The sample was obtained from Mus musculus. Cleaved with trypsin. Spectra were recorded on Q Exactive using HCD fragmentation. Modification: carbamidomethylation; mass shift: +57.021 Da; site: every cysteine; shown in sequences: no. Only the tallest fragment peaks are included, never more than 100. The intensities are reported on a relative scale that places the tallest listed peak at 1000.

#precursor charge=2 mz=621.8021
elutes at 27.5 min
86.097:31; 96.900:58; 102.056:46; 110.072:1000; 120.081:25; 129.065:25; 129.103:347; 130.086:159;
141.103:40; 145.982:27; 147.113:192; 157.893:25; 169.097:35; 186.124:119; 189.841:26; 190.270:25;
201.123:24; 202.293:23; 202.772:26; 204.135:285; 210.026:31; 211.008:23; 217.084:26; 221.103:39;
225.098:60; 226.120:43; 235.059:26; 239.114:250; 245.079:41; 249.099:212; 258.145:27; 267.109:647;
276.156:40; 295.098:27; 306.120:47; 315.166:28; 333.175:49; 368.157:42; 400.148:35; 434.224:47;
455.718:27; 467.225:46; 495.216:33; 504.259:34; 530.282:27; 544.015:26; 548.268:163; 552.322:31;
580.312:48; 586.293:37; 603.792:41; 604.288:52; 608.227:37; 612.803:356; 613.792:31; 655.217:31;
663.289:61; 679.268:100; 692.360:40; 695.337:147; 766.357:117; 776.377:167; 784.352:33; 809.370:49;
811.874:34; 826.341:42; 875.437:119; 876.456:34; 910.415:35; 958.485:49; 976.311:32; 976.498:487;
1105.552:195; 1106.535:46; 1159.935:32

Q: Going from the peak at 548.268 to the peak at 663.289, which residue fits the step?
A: They sit 115.021 apart, and that matches aspartate (D) (residue mass 115.027).

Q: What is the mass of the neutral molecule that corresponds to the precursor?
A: In daltons, 1241.590, from (m/z − 1.00728) × 2.

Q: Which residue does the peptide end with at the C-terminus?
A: Lysine, i.e. K.

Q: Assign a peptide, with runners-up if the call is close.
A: HQ(deam)TVLDNTEGK (confidence 0.99)

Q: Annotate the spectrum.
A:
imm L/I: 86.097
imm E: 102.056
imm H: 110.072
y1-H2O+: 129.103
y1-NH3+: 130.086
y1+: 147.113
y2-H2O+: 186.124
internal TV: 201.123
y2+: 204.135
a2+: 239.114
b2-H2O+: 249.099
b2+: 267.109
y3-H2O+: 315.166
y3+: 333.175
b3+: 368.157
y4+: 434.224
b8++: 455.718
b4+: 467.225
y5+: 548.268
b5+: 580.312
p-H2O++: 612.803
y6+: 663.289
b6+: 695.337
y7+: 776.377
b7+: 809.370
y8+: 875.437
b8+: 910.415
y9-H2O+: 958.485
y9+: 976.498
y10+: 1105.552

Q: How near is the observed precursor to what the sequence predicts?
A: Error +0.7 ppm vs. calculated m/z 621.8017.